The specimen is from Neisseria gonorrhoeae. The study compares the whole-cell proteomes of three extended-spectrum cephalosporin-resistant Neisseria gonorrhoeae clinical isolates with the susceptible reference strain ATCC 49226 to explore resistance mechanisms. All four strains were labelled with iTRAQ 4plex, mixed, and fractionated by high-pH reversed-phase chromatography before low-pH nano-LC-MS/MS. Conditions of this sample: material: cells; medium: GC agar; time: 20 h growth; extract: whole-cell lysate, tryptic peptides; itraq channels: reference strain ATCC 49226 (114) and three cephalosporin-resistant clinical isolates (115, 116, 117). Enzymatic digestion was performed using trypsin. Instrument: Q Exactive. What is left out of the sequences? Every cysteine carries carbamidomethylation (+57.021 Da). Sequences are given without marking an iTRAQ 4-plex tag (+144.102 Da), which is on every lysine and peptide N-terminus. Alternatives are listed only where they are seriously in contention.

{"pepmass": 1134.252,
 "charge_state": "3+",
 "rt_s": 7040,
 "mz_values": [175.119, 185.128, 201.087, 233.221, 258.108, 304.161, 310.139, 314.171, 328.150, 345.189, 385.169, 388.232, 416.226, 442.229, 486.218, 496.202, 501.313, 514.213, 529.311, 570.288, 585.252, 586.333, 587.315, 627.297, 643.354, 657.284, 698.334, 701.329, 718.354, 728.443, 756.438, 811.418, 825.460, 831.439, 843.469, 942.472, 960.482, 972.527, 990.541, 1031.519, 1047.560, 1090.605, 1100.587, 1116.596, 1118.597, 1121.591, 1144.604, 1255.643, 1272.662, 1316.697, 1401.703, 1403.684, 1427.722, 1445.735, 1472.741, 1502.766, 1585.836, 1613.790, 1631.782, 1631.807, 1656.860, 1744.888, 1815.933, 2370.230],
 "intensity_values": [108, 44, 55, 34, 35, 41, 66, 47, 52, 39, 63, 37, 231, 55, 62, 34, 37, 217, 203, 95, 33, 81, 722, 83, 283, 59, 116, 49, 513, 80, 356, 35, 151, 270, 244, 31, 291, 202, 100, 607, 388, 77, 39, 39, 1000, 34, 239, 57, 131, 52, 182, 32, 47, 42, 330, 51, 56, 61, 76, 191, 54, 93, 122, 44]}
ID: EAALGGLSFGAPTEGEIAIAEQIAEIMPSVER
How sure: 99%
Mods: only the fixed ones; Calculated mass: 3399.7354 Da; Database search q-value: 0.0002; Protein: Glutamate-1-semialdehyde 2,1-aminomutase (hemL, Q5FAH9); Residues: 77-108; Organism: Neisseria gonorrhoeae; Measured neutral mass: 3399.734 Da
Peak assignments:
- b11, 1118.597
- y5, 587.315
- y9, 1031.519
- y6, 718.354
- b10, 1047.560
- b7, 756.438
- y13, 1472.741
- y8, 960.482
- b6, 643.354
- y7, 831.439
- b8, 843.469
- y10, 1144.604
- b3, 416.226
- internal PTEGE, 514.213
- b4, 529.311
- b9-H2O, 972.527
- b16, 1631.807
- y12, 1401.703
- b8-H2O, 825.460
- y11, 1272.662
- b18, 1815.933
- y1, 175.119
- b9, 990.541
- y5-NH3, 570.288
- b17, 1744.888
- internal PTEGEI, 627.297
- b5, 586.333
- a7, 728.443
- a11, 1090.605
- internal PTE-H2O, 310.139
- internal PTEG, 385.169
- b16-H2O, 1613.790
- y11-NH3, 1255.643
- y14, 1585.836
- internal IAEQ, 442.229
- internal AE, 201.087
- y15, 1656.860
- b13, 1316.697
- internal PTE, 328.150
- b15, 1502.766
- y6-NH3, 701.329
- internal EIA, 314.171
- b14-H2O, 1427.722
- internal AL, 185.128
- b23, 2370.230
- b14, 1445.735
- y2, 304.161
- b2, 345.189
- b11-H2O, 1100.587
- a4, 501.313
- a3, 388.232
- internal EQ, 258.108
- y8-H2O, 942.472